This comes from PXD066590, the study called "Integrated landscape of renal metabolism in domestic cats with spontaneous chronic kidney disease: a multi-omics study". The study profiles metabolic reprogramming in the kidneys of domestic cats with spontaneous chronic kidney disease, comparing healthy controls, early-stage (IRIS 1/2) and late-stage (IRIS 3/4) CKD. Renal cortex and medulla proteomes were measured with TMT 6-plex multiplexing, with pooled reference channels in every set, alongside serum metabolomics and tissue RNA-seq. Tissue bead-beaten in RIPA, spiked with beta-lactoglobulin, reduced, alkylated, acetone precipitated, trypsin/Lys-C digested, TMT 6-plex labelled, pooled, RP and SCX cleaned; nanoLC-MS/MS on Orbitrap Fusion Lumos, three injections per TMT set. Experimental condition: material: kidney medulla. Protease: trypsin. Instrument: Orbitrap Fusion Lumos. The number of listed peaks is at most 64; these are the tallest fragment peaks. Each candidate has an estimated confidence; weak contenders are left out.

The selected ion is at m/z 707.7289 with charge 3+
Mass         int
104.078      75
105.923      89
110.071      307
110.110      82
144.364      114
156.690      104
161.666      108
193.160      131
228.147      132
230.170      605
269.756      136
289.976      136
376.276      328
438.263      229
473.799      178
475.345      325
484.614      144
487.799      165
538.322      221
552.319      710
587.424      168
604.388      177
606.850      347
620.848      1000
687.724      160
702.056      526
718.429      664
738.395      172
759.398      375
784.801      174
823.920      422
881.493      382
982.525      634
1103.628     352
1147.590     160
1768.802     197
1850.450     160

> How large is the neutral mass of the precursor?
By the relation M = (m/z − 1.00728) × 3, M is 2120.165 Da.

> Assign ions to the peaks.
y1 +K(tmt) = 376.276, y2 +V = 475.345, y3 +E = 604.388, y4 +N = 718.429, y5 +Y = 881.493, y7 +EH = 1147.590, b1 +(tmt)-K(tmt) = 587.424, b3++ +QC(cam) = 438.263, b4++ +V = 487.799, b5 +E = 1103.628, b5++ = 552.319, b6++ +H = 620.848, b8++ +YN = 759.398, b9++ +E = 823.920, p-NH3+++ = 702.056, Imm-H = 110.071, whole tag = 230.170

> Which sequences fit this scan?
1. (tmt)-K(tmt)QC(cam)VEHYNEVK(tmt) [very strong]

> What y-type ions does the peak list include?
y1, y2, y3, y4, y5 and y7.